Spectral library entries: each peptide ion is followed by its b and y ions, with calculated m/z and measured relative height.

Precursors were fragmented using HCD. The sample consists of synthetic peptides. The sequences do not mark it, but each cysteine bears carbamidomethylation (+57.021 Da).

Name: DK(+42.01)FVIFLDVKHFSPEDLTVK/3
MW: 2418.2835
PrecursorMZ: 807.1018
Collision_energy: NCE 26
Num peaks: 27
147.113 3 y1
246.181 3 y2
286.140 61 b2
347.229 3 y3
433.208 48 b3
460.313 7 y4
532.277 23 b4
575.340 3 y5
586.801 6 y10++
645.361 6 b5
650.848 3 y11++
700.383 8 y12++
757.896 7 y13++
766.419 2 b12++
792.429 3 b6
801.435 16 y7
809.935 2 b13++
814.438 15 y14++
887.972 53 y15++
888.467 39 y8
944.514 82 y16++
980.496 3 b16++
994.049 62 y17++
1035.536 9 y9
1067.583 100 y18++
1172.595 11 y10
1300.690 3 y11

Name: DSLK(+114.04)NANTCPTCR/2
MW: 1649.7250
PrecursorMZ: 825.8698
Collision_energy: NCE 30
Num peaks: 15
175.119 8 y1
335.150 7 y2
436.197 5 y3
533.250 69 y4
558.288 15 b4
668.298 30 y10++
672.331 7 b5
693.281 29 y5
724.840 15 y11++
743.368 7 b6
794.328 31 y6
908.371 53 y7
979.408 51 y8
1093.451 100 y9
1335.589 13 y10

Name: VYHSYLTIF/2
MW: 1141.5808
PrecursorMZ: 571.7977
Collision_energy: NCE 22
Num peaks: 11
166.086 91 y1
263.139 15 b2
279.170 33 y2
380.218 4 y3
432.716 8 b7++
440.732 100 y7++
489.258 14 b8++
763.377 16 b6
864.425 66 b7
880.456 42 y7
977.509 28 b8

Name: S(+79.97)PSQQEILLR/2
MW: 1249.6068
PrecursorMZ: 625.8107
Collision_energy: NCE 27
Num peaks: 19
175.119 25 y1
265.058 18 b2
288.203 21 y2
352.090 7 b3
386.240 2 y6++
401.287 37 y3
450.269 17 y7++
480.149 4 b4
493.785 6 y8++
514.371 26 y4
542.311 22 y9++
608.208 2 b5
643.414 43 y5
737.250 2 b6
771.472 74 y6
850.334 2 b7
899.531 100 y7
986.563 18 y8
1076.502 1 b9

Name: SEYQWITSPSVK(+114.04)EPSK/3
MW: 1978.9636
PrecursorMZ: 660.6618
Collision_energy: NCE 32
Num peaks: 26
147.113 12 y1
217.082 79 b2
234.145 11 y2
331.198 57 y3
351.693 3 y5++
380.145 18 b3
401.227 13 y6++
444.743 2 y7++
460.240 21 y4
493.269 100 y8++
508.204 16 b4
536.785 16 y9++
587.309 5 y10++
643.851 2 y11++
694.283 24 b5
702.378 50 y5
736.891 3 y12++
801.446 23 y6
807.367 5 b6
882.452 1 y14++
888.479 38 y7
985.531 100 y8
1072.563 37 y9
1173.611 63 y10
1286.695 14 y11
1472.774 6 y12

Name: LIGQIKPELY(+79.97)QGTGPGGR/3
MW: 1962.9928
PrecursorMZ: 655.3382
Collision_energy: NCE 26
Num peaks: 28
175.119 1 y1
227.175 16 b2
284.197 2 b3
365.186 2 y8++
386.215 5 y4
412.255 4 b4
440.269 1 b8++
443.236 8 y5
525.340 3 b5
543.242 2 y10++
544.284 4 y6
601.305 17 y7
618.325 2 b10++
656.290 8 y12++
682.355 2 b11++
710.865 2 b12++
720.338 10 y13++
729.364 5 y8
761.389 1 b13++
776.880 9 y14++
869.420 100 y16++
879.530 3 b8
925.962 8 y17++
972.393 3 y9
992.614 3 b9
1085.478 1 y10
1235.644 3 b10
1311.573 9 y12

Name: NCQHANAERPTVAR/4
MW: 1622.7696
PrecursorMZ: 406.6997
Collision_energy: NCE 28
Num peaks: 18
175.119 10 y1
246.156 35 y2
270.603 4 b4++
272.166 4 y5++
275.081 10 b2
300.507 10 y8+++
345.224 10 y3
350.217 25 y6++
407.886 73 y11+++
414.738 53 y7++
446.272 4 y4
450.257 100 y8++
450.573 14 y12+++
503.916 90 y13+++
507.278 75 y9++
540.198 4 b4
542.797 98 y10++
611.326 43 y11++

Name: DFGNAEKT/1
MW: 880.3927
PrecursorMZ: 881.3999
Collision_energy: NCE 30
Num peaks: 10
248.160 63 y2
263.103 32 b2
320.124 16 b3
377.203 21 y3
434.167 36 b4
448.240 21 y4
505.204 100 b5
619.305 26 y6
634.247 39 b6
766.373 33 y7

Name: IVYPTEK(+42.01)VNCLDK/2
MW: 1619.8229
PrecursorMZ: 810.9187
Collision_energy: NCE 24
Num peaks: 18
147.113 1 y1
213.160 22 b2
262.140 2 y2
376.223 9 b3
535.254 2 y4
574.784 2 y9++
623.311 76 y10++
623.810 19 b10++
649.297 4 y5
704.842 100 y11++
748.366 4 y6
918.471 5 y7
972.540 1 b8
1047.514 3 y8
1148.562 5 y9
1245.614 46 y10
1246.614 11 b10
1408.678 13 y11

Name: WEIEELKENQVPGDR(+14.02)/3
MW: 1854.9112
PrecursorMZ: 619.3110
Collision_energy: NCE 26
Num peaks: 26
189.135 4 y1
229.622 13 y4++
279.156 1 y5++
316.129 42 b2
361.183 3 y3
429.213 6 b3
458.236 85 y4
528.775 6 y9++
557.304 11 y5
558.256 2 b4
585.317 10 y10++
586.285 4 b9++
649.839 13 y11++
650.314 13 b10++
685.363 3 y6
687.298 3 b5
699.849 3 b11++
714.360 39 y12++
770.902 100 y13++
799.406 4 y7
800.383 5 b6
835.423 27 y14++
928.448 6 y8
1056.543 2 y9
1057.520 1 b8
1299.622 3 b10

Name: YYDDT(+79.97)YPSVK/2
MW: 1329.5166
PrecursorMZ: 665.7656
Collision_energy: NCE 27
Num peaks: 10
147.113 15 y1
327.134 28 b2
430.266 62 y4
442.161 14 b3
557.188 6 b4
584.234 11 y9++
593.329 18 y5
889.370 13 y7
1004.397 100 y8
1167.461 27 y9

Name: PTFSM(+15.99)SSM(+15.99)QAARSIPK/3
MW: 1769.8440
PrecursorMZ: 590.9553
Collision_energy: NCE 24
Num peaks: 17
147.113 13 y1
199.108 39 b2
244.166 50 y2
346.176 6 b3
433.208 4 b4
509.279 2 y9++
552.795 3 y10++
580.244 6 b5
596.311 17 y11++
664.292 7 b12++
669.829 11 y12++
707.808 20 b13++
713.345 46 y13++
764.350 19 b14++
786.879 100 y14++
812.877 6 b15++
837.403 54 y15++

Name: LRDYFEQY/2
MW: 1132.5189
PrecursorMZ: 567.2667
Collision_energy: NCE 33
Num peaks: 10
182.081 61 y1
270.192 5 b2
310.140 7 y2
348.179 2 b5++
385.219 12 b3
412.701 3 b6++
548.283 41 b4
695.351 85 b5
824.394 100 b6
952.452 41 b7